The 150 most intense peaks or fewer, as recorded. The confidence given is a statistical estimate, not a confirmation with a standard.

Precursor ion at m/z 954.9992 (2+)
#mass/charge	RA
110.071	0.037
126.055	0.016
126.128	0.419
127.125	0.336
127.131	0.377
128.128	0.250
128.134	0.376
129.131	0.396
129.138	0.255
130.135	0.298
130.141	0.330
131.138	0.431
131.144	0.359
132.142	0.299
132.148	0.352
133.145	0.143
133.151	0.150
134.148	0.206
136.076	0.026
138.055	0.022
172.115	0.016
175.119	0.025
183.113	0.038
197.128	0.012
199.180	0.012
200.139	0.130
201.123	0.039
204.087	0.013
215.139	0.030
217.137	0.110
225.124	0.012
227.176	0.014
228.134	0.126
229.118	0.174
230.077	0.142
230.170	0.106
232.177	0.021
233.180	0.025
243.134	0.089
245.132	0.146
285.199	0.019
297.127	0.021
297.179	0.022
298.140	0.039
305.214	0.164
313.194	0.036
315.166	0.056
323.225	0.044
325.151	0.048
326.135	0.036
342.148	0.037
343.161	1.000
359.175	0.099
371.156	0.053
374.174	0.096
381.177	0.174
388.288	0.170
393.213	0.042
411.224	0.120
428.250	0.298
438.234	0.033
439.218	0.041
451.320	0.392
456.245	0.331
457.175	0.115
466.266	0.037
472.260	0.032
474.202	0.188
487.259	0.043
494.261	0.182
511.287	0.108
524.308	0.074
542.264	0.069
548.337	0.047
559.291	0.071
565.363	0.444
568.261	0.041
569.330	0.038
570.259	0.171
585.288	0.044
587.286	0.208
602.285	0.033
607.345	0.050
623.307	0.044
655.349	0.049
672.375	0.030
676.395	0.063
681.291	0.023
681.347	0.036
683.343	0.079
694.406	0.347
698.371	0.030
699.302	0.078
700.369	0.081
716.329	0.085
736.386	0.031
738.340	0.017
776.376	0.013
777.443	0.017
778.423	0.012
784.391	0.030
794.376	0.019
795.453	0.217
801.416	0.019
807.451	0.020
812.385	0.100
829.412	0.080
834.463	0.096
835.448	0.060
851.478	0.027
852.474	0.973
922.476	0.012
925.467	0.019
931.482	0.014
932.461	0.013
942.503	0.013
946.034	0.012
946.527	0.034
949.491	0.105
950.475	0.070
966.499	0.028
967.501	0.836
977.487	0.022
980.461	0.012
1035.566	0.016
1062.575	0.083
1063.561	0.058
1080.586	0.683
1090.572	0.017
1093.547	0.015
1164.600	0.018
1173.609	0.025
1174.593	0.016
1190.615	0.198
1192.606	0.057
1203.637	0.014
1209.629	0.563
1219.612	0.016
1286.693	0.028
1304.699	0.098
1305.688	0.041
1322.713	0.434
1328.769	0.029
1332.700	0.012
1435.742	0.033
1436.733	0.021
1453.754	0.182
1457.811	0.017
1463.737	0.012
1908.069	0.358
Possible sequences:
  LDNLMLELDGTENK(tmtpro), probability 0.99
Modified residues: a TMTpro tag on K14
Elemental formula: C75[13C]7H138N18[15N]2O29S
Calculated monoisotopic mass: 1907.9835 Da
Mass error: +0.2 ppm
Matched intensity: 82%
From protein: Gamma-enolase (Eno2, P07323)
Neutral mass: 1907.984 Da
Annotated peaks:
  126.13 tag reporter
  127.13 tag reporter
  127.13 tag reporter
  128.13 tag reporter
  128.13 tag reporter
  129.13 tag reporter
  129.14 tag reporter
  130.14 tag reporter
  130.14 tag reporter
  131.14 tag reporter
  131.14 tag reporter
  132.14 tag reporter
  132.15 tag reporter
  133.15 tag reporter
  133.15 tag reporter
  134.15 tag reporter
  200.14 int(NL-28)
  201.12 a2
  215.14 int(LE-28)
  217.14 int(LM-28)
  225.12 int(LE-18)
  228.13 int(NL)
  229.12 b2
  230.08 int(DN)
  243.13 int(LE)
  245.13 int(LM)
  305.21 tag ion
  315.17 a3
  325.15 b3-18
  326.14 b3-17
  343.16 b3
  359.18 int(NLM)
  374.17 int(MLE)
  428.25 a4
  438.23 b4-18
  439.22 b4-17
  451.32 y1
  456.25 b4
  472.26 int(NLML)
  474.20 int(DNLM)
  487.26 int(LMLE)
  548.34 y2-17
  559.29 a5
  565.36 y2
  570.26 b5-17
  587.29 b5
  672.38 a6
  676.40 y3-18
  683.34 b6-17
  694.41 y3
  700.37 b6
  777.44 y4-18
  778.42 y4-17
  795.45 y4
  801.42 a7
  812.39 b7-17
  829.41 b7
  834.46 y5-18
  835.45 y5-17
  852.47 y5
  925.47 b8-17
  942.50 b8
  949.49 y6-18
  950.48 y6-17
  967.50 y6
  1062.58 y7-18
  1063.56 y7-17
  1080.59 y7
  1192.61 y8-17
  1209.63 y8
  1304.70 y9-18
  1322.71 y9
  1435.74 y10-18
  1436.73 y10-18 iso1
  1453.75 y10

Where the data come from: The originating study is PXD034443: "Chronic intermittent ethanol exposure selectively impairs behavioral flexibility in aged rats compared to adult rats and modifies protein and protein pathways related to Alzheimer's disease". This one is from Rattus norvegicus. Sample details: material: hippocampus; time: young adult (8 weeks old at start); tmt mix: ethanol gavage and water gavage rats; fraction: 14. Cleavage enzyme: trypsin. MS instrument: Q Exactive HF.